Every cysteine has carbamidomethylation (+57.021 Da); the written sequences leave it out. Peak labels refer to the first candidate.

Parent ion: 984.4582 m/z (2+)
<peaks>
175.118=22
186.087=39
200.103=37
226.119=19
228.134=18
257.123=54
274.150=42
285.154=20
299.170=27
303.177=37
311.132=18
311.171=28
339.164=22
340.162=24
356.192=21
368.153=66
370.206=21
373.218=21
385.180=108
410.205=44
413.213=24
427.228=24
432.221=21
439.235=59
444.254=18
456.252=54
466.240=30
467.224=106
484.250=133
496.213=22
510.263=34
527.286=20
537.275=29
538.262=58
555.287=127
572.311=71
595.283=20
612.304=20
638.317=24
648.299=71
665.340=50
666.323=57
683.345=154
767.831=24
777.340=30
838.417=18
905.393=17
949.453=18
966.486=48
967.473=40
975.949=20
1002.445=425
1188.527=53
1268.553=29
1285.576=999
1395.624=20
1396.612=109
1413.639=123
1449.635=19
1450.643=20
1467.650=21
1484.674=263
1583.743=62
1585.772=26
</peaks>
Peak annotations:
175.118	y1 +R
303.177	y2 +Q
432.221	y3 +E
648.299	y5 +SE
777.340	y6 +E
905.393	y7 +Q
1002.445	y8 +P
1188.527	y9 +W
1285.576	y10 +P
1413.639	y11 +Q
1484.674	y12 +A
1583.743	y13 +V
200.103	b3 +AGA
257.123	b4 +G
385.180	b5 +Q
484.250	b6 +V
555.287	b7 +A
683.345	b8 +Q
966.486	b10 +PW
1268.553	y10-17
1395.624	y11-18
1396.612	y11-17
1467.650	y12-17
368.153	b5-17
466.240	b6-18
467.224	b6-17
537.275	b7-18
538.262	b7-17
665.340	b8-18
666.323	b8-17
949.453	b10-17
456.252	a6
975.949	p-17^2+
186.087	int. GQ
226.119	int. QP
228.134	int. QV
285.154	int. GQV
299.170	int. QVA
356.192	int. AGQV
427.228	int. QVAQ
Proposed sequence: AGAGQVAQPWPQESEEQR (confidence 0.99)
PTMs: none; Formula: C83H126N26O30; Monoisotopic mass: 1966.9133 Da; Share of listed intensity explained: 84%; Neutral mass: 1966.902 Da

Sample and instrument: The sample originates from Cricetulus griseus. Cleaved with trypsin. Which instrument and fragmentation? Orbitrap Eclipse and HCD.